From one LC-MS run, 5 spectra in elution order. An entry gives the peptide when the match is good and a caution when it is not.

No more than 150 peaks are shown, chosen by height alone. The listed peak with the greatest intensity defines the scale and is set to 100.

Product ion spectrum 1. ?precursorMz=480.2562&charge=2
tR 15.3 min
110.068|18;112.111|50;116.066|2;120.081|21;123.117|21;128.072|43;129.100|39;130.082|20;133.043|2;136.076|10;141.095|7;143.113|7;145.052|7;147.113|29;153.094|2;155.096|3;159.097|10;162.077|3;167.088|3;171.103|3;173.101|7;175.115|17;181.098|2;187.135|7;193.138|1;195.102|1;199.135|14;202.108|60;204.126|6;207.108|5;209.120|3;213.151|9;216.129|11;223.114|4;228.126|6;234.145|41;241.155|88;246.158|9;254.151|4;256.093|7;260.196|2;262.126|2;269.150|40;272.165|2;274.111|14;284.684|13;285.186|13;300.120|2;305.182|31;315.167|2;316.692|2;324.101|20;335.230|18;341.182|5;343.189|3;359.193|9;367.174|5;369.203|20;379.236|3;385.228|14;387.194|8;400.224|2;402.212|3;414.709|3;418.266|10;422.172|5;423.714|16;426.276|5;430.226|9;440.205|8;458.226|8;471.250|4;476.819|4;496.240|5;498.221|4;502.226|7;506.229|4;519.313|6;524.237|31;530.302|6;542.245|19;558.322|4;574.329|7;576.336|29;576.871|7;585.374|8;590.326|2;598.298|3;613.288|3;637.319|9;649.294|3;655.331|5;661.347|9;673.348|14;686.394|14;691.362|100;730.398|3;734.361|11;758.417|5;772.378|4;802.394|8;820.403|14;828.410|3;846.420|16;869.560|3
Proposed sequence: [+26.0157]-IEDGTLASK, likely, 80% / another sequence or form, unlikely, 20%
Fragment annotation: 147.113 = y1, 234.145 = y2, 305.182 = y3, 418.266 = y4, 519.313 = y5, 576.336 = y6, 691.362 = y7, 820.403 = y8, 269.150 = b2, 542.245 = b5, 655.331 = b6, 558.322 = y6-18, 673.348 = y7-18, 802.394 = y8-18, 524.237 = b5-18, 637.319 = b6-18, 112.111 = a1, 241.155 = a2, 471.250 = precursor-18^2

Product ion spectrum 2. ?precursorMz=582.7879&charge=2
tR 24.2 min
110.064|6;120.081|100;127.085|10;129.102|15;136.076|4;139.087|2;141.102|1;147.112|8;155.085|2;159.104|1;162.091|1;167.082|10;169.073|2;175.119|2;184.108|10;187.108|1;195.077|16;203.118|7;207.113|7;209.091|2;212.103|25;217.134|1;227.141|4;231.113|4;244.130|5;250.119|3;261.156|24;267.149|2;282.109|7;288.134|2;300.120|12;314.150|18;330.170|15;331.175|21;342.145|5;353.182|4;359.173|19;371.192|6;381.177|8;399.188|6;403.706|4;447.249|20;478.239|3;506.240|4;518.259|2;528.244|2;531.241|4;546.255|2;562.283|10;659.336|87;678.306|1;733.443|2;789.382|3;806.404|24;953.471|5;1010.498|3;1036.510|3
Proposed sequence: [+26.0157]-QGFFPDSVNK, probable, 85% / another sequence or form, unlikely, 15%
Precursor mass error: +0.1 ppm
Cleavages seen: 7 of 9
Fragment annotation: 147.112 = y1, 261.156 = y2, 562.283 = y5, 659.336 = y6, 330.170 = y6^2, 806.404 = y7, 403.706 = y7^2, 953.471 = y8, 1010.498 = y9, 212.103 = b2, 359.173 = b3, 506.240 = b4, 129.102 = y1-18, 244.130 = y2-17, 789.382 = y7-17, 195.077 = b2-17, 342.145 = b3-17, 127.085 = a1, 184.108 = a2, 331.175 = a3, 187.108 = int SV, 282.109 = int PDS-18, 300.120 = int PDS, 399.188 = int PDSV, 120.081 = imm(F)

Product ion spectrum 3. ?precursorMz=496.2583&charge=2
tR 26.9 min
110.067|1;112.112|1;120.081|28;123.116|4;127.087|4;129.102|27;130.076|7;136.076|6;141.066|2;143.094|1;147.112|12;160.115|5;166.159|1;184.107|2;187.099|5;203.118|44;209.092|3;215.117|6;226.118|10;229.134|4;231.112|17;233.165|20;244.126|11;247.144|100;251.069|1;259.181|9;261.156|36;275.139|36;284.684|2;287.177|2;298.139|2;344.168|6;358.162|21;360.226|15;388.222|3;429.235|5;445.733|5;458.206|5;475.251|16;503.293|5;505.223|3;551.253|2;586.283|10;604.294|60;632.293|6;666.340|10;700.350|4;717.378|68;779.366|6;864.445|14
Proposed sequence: [+26.0157]-TFIEDVNK, likely, 80% / another sequence or form, unlikely, 20%
Fragment annotation: 147.112 = y1, 261.156 = y2, 360.226 = y3, 475.251 = y4, 604.294 = y5, 717.378 = y6, 864.445 = y7, 275.139 = b2, 388.222 = b3, 632.293 = b5, 129.102 = y1-18, 244.126 = y2-17, 586.283 = y5-18, 700.350 = y6-17, 247.144 = a2, 358.162 = int IED, 120.081 = imm(F)

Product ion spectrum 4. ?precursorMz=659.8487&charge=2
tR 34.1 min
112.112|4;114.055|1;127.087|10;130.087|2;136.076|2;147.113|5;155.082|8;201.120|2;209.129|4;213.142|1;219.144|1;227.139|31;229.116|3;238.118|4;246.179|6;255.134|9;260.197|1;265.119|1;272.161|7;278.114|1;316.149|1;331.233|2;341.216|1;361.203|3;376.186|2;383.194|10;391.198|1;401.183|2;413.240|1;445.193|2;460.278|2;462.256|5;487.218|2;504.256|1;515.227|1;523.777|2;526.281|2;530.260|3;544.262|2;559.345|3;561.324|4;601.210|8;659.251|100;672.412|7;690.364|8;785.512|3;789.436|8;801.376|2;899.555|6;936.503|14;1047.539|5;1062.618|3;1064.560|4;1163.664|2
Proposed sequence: [+26.0157]-DLQFVEVTDVK, probable, 85% / another sequence or form, unlikely, 15%
Precursor mass error: +0.9 ppm
Cleavages seen: 9 of 10
Fragment annotation: 147.113 = y1, 246.179 = y2, 361.203 = y3, 462.256 = y4, 561.324 = y5, 690.364 = y6, 789.436 = y7, 936.503 = y8, 1064.560 = y9, 255.134 = b2, 383.194 = b3, 530.260 = b4, 130.087 = y1-17, 272.161 = y5-18^2, 1047.539 = y9-17, 523.777 = y9-18^2, 114.055 = a1, 227.139 = a2, 316.149 = int VTD, 376.186 = int FVE, 445.193 = int EVTD

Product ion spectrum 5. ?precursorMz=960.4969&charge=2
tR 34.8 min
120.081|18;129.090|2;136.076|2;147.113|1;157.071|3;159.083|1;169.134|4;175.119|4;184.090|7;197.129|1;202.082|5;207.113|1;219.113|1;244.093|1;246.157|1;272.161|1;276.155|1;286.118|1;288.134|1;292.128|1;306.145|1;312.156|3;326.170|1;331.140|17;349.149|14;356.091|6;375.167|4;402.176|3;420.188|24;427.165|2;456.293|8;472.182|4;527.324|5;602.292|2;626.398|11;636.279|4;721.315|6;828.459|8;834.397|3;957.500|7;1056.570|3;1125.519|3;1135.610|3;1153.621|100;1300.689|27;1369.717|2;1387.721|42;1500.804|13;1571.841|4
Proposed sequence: [+57.0215]-GSFALSFPVESDVAPIAR, likely, 70% / another sequence or form, unlikely, 30%
Fragment annotation: 175.119 = y1, 246.157 = y2, 456.293 = y4, 626.398 = y6, 828.459 = y8, 957.500 = y9, 1056.570 = y10, 1153.621 = y11, 1300.689 = y12, 1387.721 = y13, 1500.804 = y14, 1571.841 = y15, 202.082 = b2, 349.149 = b3, 420.188 = b4, 1135.610 = y11-18, 1369.717 = y13-18, 331.140 = b3-18, 402.176 = b4-18, 602.292 = b6-18, 169.134 = int PV-28, 197.129 = int PV, 219.113 = int FA, 272.161 = int ALS, 288.134 = int SFA-18, 306.145 = int SFA, 326.170 = int PVE, 120.081 = imm(F)

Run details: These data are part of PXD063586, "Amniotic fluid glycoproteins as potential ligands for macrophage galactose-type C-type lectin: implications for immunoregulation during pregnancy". Organism: Homo sapiens. Experimental condition: material: amniotic fluid. enzyme=trypsin. Measurements were performed with Orbitrap Exploris 480 as the instrument.